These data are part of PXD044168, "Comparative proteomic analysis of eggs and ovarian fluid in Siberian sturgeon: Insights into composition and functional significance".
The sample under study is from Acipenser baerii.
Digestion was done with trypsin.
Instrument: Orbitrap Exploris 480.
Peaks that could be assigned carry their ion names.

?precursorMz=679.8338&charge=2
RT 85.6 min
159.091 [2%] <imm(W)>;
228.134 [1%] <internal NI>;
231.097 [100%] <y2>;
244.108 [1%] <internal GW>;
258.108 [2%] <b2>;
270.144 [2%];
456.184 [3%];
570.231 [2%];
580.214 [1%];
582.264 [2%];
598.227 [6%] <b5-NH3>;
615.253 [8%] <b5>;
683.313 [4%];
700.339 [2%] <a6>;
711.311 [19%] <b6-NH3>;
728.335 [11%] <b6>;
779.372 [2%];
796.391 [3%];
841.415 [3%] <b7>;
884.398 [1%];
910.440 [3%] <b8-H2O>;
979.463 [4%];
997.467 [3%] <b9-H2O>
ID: QEGWNILSSLPD
Match confidence: 0.90
Chemical formula: C60H91N15O21; Calculated mass: 1357.6514 Da; Error: +1.2 ppm; Bonds covered: 5 of 11; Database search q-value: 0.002; From protein: Vitellogenin (EOD39_12989, A0A662YPP2); Precursor neutral mass: 1357.653 Da; Specificity: one end was not made by the enzyme; Stretches of unproven order: Q1-E2, G3-N5, S8-L10, P11-D12